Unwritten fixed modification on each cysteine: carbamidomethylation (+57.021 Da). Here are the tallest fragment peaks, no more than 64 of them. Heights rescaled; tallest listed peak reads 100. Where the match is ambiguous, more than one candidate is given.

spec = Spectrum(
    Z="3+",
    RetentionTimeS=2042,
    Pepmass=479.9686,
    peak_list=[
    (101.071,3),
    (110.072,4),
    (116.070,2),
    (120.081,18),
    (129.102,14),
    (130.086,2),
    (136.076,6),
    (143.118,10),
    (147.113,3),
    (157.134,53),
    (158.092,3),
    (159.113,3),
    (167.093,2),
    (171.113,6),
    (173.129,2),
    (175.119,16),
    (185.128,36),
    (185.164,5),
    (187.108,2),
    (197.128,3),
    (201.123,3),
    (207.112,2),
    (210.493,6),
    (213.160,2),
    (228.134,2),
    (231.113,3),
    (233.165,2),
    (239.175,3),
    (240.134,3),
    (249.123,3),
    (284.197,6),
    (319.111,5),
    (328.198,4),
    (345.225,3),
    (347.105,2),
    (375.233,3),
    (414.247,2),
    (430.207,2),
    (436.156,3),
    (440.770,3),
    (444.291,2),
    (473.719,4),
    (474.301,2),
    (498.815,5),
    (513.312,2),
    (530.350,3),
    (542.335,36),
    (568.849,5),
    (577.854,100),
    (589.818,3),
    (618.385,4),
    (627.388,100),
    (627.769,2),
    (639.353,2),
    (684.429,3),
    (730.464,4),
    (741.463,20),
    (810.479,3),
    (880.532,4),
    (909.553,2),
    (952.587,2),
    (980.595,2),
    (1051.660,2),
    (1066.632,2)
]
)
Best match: ALVASVRPSIVGLR 0.99
Formula: C64H116N20O17
Explained intensity: 76%
Backbone bonds with an ion: 8 of 13
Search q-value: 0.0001
Source protein: Signal peptidase (TGGT1_214090, S7W5I3)
Location: 15-28
Taxon: Toxoplasma gondii
Observed mass: 1436.884 Da
Residues the ladder does not order: A1-L2, V6-R7, P8-I10, G12-L13
Assigned peaks:
143.118	int. VA-CO
157.134	a_2+
158.092	y_1-NH3+
159.113	int. SV-CO
171.113	int. VA
173.129	int. SI-CO
175.119	y_1+
185.128	b_2+
185.164	int. LV-CO
187.108	int. SV
201.123	int. SI
213.160	int. LV
284.197	b_3+
328.198	y_3-NH3+
345.225	y_3+
414.247	int. ASVR
440.770	y_8-NH3++
444.291	y_4+
498.815	y_9++
542.335	y_10++
568.849	y_11-H2O++
577.854	y_11++
618.385	y_12-H2O++
627.388	y_12++
741.463	y_7+
880.532	y_8-NH3+
1066.632	y_10-NH3+

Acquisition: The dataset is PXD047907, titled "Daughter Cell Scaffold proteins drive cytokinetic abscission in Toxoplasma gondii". The sample is from Toxoplasma gondii GT1. Enzyme: trypsin. MS/MS acquired on Q Exactive.